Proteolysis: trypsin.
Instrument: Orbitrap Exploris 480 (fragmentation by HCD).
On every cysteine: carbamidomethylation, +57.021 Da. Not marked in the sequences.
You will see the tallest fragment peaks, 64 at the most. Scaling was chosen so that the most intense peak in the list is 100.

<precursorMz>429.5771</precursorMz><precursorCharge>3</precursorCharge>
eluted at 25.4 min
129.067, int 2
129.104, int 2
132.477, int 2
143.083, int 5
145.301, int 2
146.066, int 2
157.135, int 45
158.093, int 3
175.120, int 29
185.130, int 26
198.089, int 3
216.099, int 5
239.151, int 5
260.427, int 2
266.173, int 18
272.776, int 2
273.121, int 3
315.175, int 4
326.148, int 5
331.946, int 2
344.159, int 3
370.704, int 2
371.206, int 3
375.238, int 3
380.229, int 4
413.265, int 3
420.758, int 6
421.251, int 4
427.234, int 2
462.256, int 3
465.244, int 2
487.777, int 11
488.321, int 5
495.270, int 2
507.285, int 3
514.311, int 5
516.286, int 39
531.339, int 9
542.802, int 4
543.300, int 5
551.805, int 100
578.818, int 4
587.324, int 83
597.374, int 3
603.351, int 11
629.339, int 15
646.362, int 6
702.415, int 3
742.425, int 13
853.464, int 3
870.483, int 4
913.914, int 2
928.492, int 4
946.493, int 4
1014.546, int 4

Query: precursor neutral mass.
By the relation M = (m/z − 1.00728) × 3, M is 1285.709 Da.

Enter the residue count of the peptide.
Length: 12 residues.

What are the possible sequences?
1. LAAGSQLDTVRR 0.99

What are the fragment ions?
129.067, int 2 internal AG
129.104, int 2 unknown
132.477, int 2 unknown
143.083, int 5 internal AA
145.301, int 2 unknown
146.066, int 2 unknown
157.135, int 45 a2
158.093, int 3 y1-NH3
175.120, int 29 y1
185.130, int 26 b2
198.089, int 3 internal SQ-H2O
216.099, int 5 internal SQ
239.151, int 5 unknown
260.427, int 2 unknown
266.173, int 18 y4++
272.776, int 2 unknown
273.121, int 3 internal GSQ
315.175, int 4 y5-NH3++
326.148, int 5 unknown
331.946, int 2 unknown
344.159, int 3 internal AGSQ
370.704, int 2 unknown
371.206, int 3 unknown
375.238, int 3 unknown
380.229, int 4 y6++
413.265, int 3 y3-NH3
420.758, int 6 unknown
421.251, int 4 unknown
427.234, int 2 unknown
462.256, int 3 unknown
465.244, int 2 unknown
487.777, int 11 y8++
488.321, int 5 unknown
495.270, int 2 unknown
507.285, int 3 y9-H2O++
514.311, int 5 y4-NH3
516.286, int 39 y9++
531.339, int 9 y4
542.802, int 4 y10-H2O++
543.300, int 5 y10-H2O++ isotope
551.805, int 100 y10++
578.818, int 4 unknown
587.324, int 83 y11++
597.374, int 3 unknown
603.351, int 11 unknown
629.339, int 15 y5-NH3
646.362, int 6 y5
702.415, int 3 unknown
742.425, int 13 y6-NH3
853.464, int 3 unknown
870.483, int 4 y7-NH3
913.914, int 2 unknown
928.492, int 4 unknown
946.493, int 4 unknown
1014.546, int 4 y9-NH3

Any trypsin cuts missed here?
n = 1; after R11.

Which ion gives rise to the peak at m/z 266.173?
The identity of the m/z 266.173 peak is y4++: the last 4 residues (TVRR), charge 2+.